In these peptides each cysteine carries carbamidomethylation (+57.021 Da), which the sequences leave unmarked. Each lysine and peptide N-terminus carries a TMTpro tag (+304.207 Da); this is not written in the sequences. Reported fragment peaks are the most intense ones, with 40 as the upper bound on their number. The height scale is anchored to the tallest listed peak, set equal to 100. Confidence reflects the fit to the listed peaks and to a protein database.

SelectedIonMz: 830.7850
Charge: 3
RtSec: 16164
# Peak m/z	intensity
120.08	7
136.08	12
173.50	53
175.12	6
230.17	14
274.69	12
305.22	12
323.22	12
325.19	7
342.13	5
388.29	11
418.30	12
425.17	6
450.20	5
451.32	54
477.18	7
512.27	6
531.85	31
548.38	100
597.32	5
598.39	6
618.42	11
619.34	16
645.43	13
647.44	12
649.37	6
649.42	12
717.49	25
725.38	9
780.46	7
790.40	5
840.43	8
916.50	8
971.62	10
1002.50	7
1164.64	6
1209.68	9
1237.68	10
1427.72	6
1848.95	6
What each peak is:
- 120.08: imm F
- 305.22: intact tag
- 418.30: b1
- 451.32: y1
- 649.42: y3
- 780.46: y4
- 916.50: b6
Top hit: LPDASQCSSFLTVMPTK, tentative, 55% or LPDASQCSSFLTVMTPK, speculative, 30% or anything else, speculative, 15%
Two adjacent residues could be the other way round.
Observed mass: 2489.333 Da

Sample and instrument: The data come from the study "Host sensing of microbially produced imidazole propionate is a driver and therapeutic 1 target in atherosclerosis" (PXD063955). Species sampled: Mus musculus. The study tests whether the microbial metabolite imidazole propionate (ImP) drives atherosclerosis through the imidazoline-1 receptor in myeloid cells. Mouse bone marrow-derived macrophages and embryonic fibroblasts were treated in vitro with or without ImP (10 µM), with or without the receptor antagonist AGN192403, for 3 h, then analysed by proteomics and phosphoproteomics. Cells lysed in 2% SDS/TCEP buffer with protease and phosphatase inhibitors, boiled, clarified; protein digested and analysed by LC-MS/MS on an Orbitrap Fusion, likely isobaric-labelled multiplexes with peptide fractions. The enzyme used for digestion was trypsin. Recorded with HCD fragmentation (instrument: Orbitrap Fusion).